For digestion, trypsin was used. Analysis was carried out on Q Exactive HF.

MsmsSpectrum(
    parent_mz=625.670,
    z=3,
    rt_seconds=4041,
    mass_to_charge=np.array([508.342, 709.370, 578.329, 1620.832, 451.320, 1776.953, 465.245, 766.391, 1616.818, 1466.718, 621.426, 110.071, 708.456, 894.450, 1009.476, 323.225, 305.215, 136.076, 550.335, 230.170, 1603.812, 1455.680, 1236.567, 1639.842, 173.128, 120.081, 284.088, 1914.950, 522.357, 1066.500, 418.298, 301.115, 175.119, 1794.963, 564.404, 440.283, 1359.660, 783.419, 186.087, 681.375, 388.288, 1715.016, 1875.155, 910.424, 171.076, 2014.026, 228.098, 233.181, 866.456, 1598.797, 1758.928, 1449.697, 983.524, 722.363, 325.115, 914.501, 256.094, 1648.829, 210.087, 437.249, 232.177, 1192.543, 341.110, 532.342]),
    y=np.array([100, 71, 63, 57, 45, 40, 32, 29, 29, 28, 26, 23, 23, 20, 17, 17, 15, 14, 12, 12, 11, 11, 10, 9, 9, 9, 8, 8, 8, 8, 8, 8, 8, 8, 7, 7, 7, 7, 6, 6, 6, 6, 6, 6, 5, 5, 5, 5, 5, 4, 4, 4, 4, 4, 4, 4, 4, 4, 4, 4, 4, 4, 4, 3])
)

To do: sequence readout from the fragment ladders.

Precursor (3+) at m/z 625.670: neutral mass 1873.988 Da.

y-ion series, C-terminus onward, starting at 19.018 (water plus a proton):
y1 451.320: +432.302 = K(+304.21)
y2 508.342: +57.022 = G
y3 621.426: +113.084 = L/I
y4 708.456: +87.030 = S
The whole peptide (MH+) lies 1166.54 above the last y ion, matching residues not identified by this step

b ladder, read from the N-terminal end, beginning with a proton (1.007):
b1 465.245: +464.238 = C(+57.02) with the terminal +304.21
b2 578.329: +113.084 = L/I
b3 709.370: +131.041 = M
b4 766.391: +57.021 = G
b5 894.450: +128.059 = Q
b6 1009.476: +115.026 = D
b7 1066.500: +57.024 = G

b 1066.500 plus y 708.456 differs from the neutral mass plus two protons by 101.05 = T

The assignment is [+304.2071]-C[+57.0215]IMGQDGTSLGK[+304.2071], and calculation gives its mass as 1873.989 Da. These steps cannot tell L from I.

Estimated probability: 0.99
Annotation: internal GQ at 186.087 | internal GQD at 301.115 | intact tag at 305.215 | a(1) at 437.249 | y(1) at 451.320 | b(1) at 465.245 | y(2) at 508.342 | a(2) at 550.335 | b(2) at 578.329 | y(3) at 621.426 | a(3) at 681.375 | y(4) at 708.456 | b(3) at 709.370 | b(4) at 766.391 | a(5) at 866.456 | b(5) at 894.450 | b(6) at 1009.476 | b(7) at 1066.500 | b(9)-H2O at 1236.567